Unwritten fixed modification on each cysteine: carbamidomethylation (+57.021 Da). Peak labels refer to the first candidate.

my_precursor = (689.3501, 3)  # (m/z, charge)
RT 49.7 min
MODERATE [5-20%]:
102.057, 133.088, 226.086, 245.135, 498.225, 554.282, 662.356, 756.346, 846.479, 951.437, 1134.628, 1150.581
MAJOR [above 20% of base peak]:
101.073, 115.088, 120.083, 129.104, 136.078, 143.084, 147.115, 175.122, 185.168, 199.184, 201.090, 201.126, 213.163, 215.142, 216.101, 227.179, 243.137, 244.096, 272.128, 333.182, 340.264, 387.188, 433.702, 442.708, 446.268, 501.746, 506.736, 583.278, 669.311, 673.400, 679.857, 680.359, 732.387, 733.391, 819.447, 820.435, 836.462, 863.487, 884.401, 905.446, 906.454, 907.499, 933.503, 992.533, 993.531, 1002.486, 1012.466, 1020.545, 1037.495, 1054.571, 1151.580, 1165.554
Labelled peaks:
  147.115 y1 +K
  333.182 y3 +GE
  446.268 y4 +I
  673.400 y6 +NL
  836.462 y7 +Y
  907.499 y8 +A
  1054.571 y9 +F
  554.282 b5
  669.311 b6 +D
  756.346 b7 +S
  884.401 b8 +Q
  442.708 b8++
  1012.466 b9 +Q
  506.736 b9++
  129.104 y1-H2O
  433.702 b8-H2O++
  498.225 b9-NH3++
  272.128 int(GVD)
  101.073 immonium Q
  102.057 immonium E
  120.083 immonium F
  136.078 immonium Y
Putative peptide: M(+15.99)IHGVDSQQFAYNLIGEK
Estimated probability: 0.98
Modified residues: oxidation on M1
Calculated mass: 2064.9939 Da
Precursor mass error: +16.7 ppm
Backbone bonds with an ion: 11 of 17
Protein's organism: Brochothrix thermosphacta
Stretches of unproven order: M1-V5, N13-L14, G16-E17

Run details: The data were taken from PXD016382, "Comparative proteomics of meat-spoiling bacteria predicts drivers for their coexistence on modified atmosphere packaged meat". Conditions of this sample: material: bacterial cells; medium: meat simulation medium; time: exponential growth phase. enzyme=trypsin. The mass spectrometer used was Q Exactive HF-X, with HCD as the fragmentation method.